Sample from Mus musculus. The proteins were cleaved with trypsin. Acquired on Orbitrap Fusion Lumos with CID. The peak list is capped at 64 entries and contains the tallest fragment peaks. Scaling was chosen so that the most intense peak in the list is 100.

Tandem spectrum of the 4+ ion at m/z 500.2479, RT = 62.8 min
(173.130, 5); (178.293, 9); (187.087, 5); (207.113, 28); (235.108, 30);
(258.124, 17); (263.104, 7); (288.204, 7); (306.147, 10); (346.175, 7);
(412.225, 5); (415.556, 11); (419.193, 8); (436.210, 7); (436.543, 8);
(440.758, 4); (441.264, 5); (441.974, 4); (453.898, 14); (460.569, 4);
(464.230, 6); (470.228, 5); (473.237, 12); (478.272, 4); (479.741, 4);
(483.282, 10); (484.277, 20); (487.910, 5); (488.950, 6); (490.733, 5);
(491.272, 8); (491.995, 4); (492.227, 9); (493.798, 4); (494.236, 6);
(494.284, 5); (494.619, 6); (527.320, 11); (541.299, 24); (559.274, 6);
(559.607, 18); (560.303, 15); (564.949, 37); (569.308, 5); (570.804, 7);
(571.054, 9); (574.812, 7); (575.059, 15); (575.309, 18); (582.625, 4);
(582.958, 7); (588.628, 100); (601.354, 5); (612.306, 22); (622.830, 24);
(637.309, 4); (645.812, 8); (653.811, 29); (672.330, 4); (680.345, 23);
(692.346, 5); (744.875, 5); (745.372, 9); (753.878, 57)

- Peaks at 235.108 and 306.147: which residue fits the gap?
  That is a gap of 71.039, so it matches alanine (A) (residue mass 71.037).

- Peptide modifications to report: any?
  None to report.

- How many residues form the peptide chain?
  Its length is 16 residues.

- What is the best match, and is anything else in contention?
  #1 YAAWFDYNSVHAIERR, 99%

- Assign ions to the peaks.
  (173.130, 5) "none"; (178.293, 9) "none"; (187.087, 5) "none"; (207.113, 28) "a2"; (235.108, 30) "b2";
(258.124, 17) "internal AW"; (263.104, 7) "internal FD"; (288.204, 7) "none"; (306.147, 10) "b3"; (346.175, 7) "none";
(412.225, 5) "none"; (415.556, 11) "y10^3"; (419.193, 8) "none"; (436.210, 7) "none"; (436.543, 8) "none";
(440.758, 4) "y7^2"; (441.264, 5) "none"; (441.974, 4) "none"; (453.898, 14) "y11^3"; (460.569, 4) "none";
(464.230, 6) "a4"; (470.228, 5) "none"; (473.237, 12) "none"; (478.272, 4) "none"; (479.741, 4) "none";
(483.282, 10) "none"; (484.277, 20) "y8^2"; (487.910, 5) "none"; (488.950, 6) "none"; (490.733, 5) "none";
(491.272, 8) "none"; (491.995, 4) "none"; (492.227, 9) "b4"; (493.798, 4) "none"; (494.236, 6) "none";
(494.284, 5) "none"; (494.619, 6) "none"; (527.320, 11) "none"; (541.299, 24) "y9^2"; (559.274, 6) "none";
(559.607, 18) "none"; (560.303, 15) "none"; (564.949, 37) "y13^3"; (569.308, 5) "none"; (570.804, 7) "none";
(571.054, 9) "none"; (574.812, 7) "none"; (575.059, 15) "none"; (575.309, 18) "none"; (582.625, 4) "none";
(582.958, 7) "none"; (588.628, 100) "y14^3"; (601.354, 5) "none"; (612.306, 22) "y15^3"; (622.830, 24) "y10^2";
(637.309, 4) "none"; (645.812, 8) "none"; (653.811, 29) "none"; (672.330, 4) "none"; (680.345, 23) "y11^2";
(692.346, 5) "none"; (744.875, 5) "y12-18^2"; (745.372, 9) "y12-17^2"; (753.878, 57) "y12^2"

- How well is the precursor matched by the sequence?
  That is an error of +4.0 ppm, since the calculated m/z is 500.2459.